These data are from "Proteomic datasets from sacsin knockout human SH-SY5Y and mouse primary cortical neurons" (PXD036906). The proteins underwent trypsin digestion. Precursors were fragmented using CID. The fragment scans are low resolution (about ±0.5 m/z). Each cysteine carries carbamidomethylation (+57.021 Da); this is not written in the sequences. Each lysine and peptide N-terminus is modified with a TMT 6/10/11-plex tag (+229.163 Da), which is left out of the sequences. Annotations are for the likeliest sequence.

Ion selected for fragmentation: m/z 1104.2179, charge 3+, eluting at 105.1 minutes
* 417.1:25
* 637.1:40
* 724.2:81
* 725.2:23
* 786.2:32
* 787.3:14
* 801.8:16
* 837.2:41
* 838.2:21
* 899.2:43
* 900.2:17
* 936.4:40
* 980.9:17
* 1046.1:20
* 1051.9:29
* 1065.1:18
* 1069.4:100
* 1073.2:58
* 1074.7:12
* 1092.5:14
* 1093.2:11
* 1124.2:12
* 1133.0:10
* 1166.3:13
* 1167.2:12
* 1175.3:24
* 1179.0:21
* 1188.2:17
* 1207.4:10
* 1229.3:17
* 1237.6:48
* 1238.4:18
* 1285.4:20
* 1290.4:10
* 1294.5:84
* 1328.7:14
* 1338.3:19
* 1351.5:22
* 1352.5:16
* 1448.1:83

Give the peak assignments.
m/z 417.1: y3 +LER
m/z 637.1: y5 +GY
m/z 724.2: y6 +S
m/z 837.2: y7 +L
m/z 936.4: y8 +V
m/z 1166.3: y10 +TE
m/z 1351.5: y12 +NA
m/z 1133.0: y20++
m/z 786.2: b5
m/z 899.2: b6 +I
m/z 1175.3: b8 +FE
m/z 801.8: b12++
m/z 980.9: b15++ +DLE
m/z 1073.2: b17++ +NA
m/z 1188.2: b19++ +TE
m/z 1294.5: b21++ +VL
m/z 1448.1: b24++ +SGY
m/z 1179.0: b19-H2O++
m/z 1328.7: b22-H2O++
m/z 1237.6: b20++ or y11
m/z 725.2: y6 isotope
m/z 787.3: b5 isotope
m/z 838.2: y7 isotope
m/z 900.2: b6 isotope
m/z 1352.5: y12 isotope

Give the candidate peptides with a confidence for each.
NNQSIIFENNQADLENATEVLSGYLER
Conf.: 99%

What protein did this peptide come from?
E3 ubiquitin-protein ligase ARIH1 (Arih1, Q9Z1K5), residues 483 to 509.

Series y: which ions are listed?
y3, y5, y6, y7, y8, y10, y12 and y20.

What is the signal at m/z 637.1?
What appears at m/z 637.1 is y5, namely the last 5 residues (GYLER), charge 1+.

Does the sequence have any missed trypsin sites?
None.